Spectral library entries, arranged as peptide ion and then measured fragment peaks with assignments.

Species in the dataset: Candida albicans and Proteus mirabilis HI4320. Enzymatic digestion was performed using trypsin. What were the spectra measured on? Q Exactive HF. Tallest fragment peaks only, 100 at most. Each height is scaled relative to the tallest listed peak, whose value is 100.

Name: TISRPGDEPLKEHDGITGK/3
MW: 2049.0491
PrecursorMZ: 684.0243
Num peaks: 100
120.081 3
129.065 4
129.102 92 y1-18
130.086 24 y1-17
141.102 3
142.122 3
143.117 5
147.113 29 y1
155.118 8
175.119 9
183.149 8 PL-28 internal
186.123 14 y2-18
187.106 5 y2-17
187.144 82 a2
202.119 3
204.134 44 y2
211.143 3 PL internal
215.139 15 b2
221.103 4
227.116 5
240.098 6
240.134 4 KE-18 internal
242.186 3 LK internal
244.139 3 SR internal
249.098 6 EH-18 internal
251.175 6
253.092 10 HD internal
258.144 4 KE internal
261.155 4
267.108 8 EH internal
270.109 3 PGD internal
284.169 3
287.172 4 y3-18
305.182 47 y3
310.114 6 HDG internal
311.133 3
339.239 3 PLK internal
364.130 5
364.188 6 b7^2
382.134 6 EHD internal
395.204 9 KEH internal
399.152 5 PGDE internal
418.265 3 y4
419.705 4 b8-18^2
421.143 5
423.196 8 HDGI internal
428.710 3 b8^2
439.158 6 EHDG internal
444.289 4
458.272 18 b4
475.287 25 y5
492.759 5 y9^2
506.237 10
510.233 5 KEHD internal
513.243 9
524.245 7
534.230 3
552.238 6
590.314 17 y6
597.825 5 b11^2
614.289 5
619.355 5
626.327 3
629.373 3
642.281 11
652.323 6
653.350 7
653.841 5 b12-17^2
655.392 4
662.351 6 b12^2
680.337 6
681.332 3
709.360 6 b7-18
710.340 4 b7-17
716.878 4
717.376 4
727.372 100 b7
739.333 6
777.384 3
788.396 4 b14^2
816.898 5 b15^2
828.419 9 a8
838.405 11 b8-18
856.415 83 b8
859.449 4
859.943 5
873.444 4 b16^2
891.457 6
909.421 3
910.446 3
953.473 3 b9
984.508 15 y9
1038.559 26 a10
1066.552 19 b10
1083.580 6
1097.595 4 y10
1194.647 10 b11
1295.689 3 a12
1305.673 3 b12-18
1323.697 5 b12
P(correct): 99%

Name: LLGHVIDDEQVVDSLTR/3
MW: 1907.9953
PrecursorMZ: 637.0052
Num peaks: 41
120.081 65
124.039 15
129.103 16
130.066 16
136.076 41
140.334 11
147.113 16
155.119 12
173.128 16
175.119 68 y1
183.113 14
187.071 14
195.088 18 GH internal
199.181 33 a2
216.473 33
217.134 24
245.129 16
259.141 15 y2-17
276.168 14 y2
279.272 13
294.154 21 GHV internal
308.172 13 LGH internal
311.776 11
387.213 10
387.271 12
393.260 15 a4
407.241 28 LGHV internal
421.256 22 b4
476.284 82 y4
492.325 16
492.914 13
508.290 14
520.324 48 b5
591.312 84 y5
633.406 24 b6
690.376 100 y6
744.385 43
789.445 46 y7
863.458 31 b8
900.478 14 y8-17
992.526 16
P(correct): 99%

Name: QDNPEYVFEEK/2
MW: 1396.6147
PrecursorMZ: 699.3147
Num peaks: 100
120.081 72 immonium F
129.102 73 y1-18
130.086 43 y1-17
136.075 23 immonium Y
139.049 7
147.112 67 y1
154.096 6
155.081 10
155.117 7
175.119 9
181.060 51
186.123 8
187.144 11
195.076 12
198.087 32
199.071 22
199.107 39 PE-28 internal
200.139 8
201.123 7
209.055 13
213.086 8
216.098 16 a2
219.150 11 VF-28 internal
221.128 16
226.081 60 b2-18
227.066 51 b2-17
227.102 91 PE internal
228.134 11
230.077 9 DN internal
231.096 10 EE-28 internal
235.144 15 YV-28 internal
240.133 31
243.108 6
244.093 47 b2
246.182 7
247.143 10 VF internal
249.122 28 FE-28 internal
258.144 78 y2-18
259.092 11 EE internal
263.139 20 YV internal
276.154 73 y2
277.117 41 FE internal
278.077 25
293.112 20 EY internal
296.086 24
302.795 12
307.091 23
312.130 13
313.113 6
323.099 13
324.082 18
324.119 7
340.125 47 b3-18
341.105 29 b3-17
341.149 9
341.218 29
344.161 10
351.170 7
358.134 18 b3
359.269 7
369.175 7
374.170 12 EYV-18 internal
376.187 9 VFE internal
387.187 52 y3-18
390.165 72 PEY internal
392.182 8 EYV internal
393.137 8
400.149 7
405.198 32 y3
406.159 14 FEE internal
437.181 7
438.160 12 b4-17
454.302 8
456.172 8 DNPE internal
461.239 13
470.152 8
489.236 30 PEYV internal
504.206 6 NPEY internal
521.239 7
534.255 9 y4-18
539.242 7
550.173 29
552.264 100 y4
566.220 20 b5-18
567.212 13
608.304 10
636.303 11 PEYVF internal
651.333 43 y5
669.162 7
729.281 26 b6-18
765.345 11 PEYVFE internal
814.396 47 y6
828.347 19 b7-18
925.431 17 y7-18
943.433 17 y7
956.443 7
975.420 10 b8-18
1040.488 25 y8
1104.442 8
1154.518 7
P(correct): 99%